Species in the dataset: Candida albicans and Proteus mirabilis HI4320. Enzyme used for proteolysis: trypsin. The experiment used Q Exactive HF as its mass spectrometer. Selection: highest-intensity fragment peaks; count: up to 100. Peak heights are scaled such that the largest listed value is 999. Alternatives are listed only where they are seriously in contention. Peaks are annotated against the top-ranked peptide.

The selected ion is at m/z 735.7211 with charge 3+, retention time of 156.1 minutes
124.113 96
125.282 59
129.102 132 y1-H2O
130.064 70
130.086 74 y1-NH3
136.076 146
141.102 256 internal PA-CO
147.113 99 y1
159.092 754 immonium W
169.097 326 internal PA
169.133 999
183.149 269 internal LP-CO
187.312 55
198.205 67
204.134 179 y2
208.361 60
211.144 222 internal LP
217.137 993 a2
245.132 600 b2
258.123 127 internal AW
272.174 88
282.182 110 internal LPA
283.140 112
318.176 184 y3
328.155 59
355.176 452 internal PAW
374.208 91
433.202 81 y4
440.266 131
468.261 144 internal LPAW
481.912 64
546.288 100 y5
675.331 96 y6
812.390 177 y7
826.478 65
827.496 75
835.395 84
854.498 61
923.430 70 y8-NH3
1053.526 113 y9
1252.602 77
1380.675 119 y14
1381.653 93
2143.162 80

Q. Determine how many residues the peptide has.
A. 21 amino acid residues.

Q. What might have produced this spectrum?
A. LMLPAWLGAGAALQHEIDNGK 99%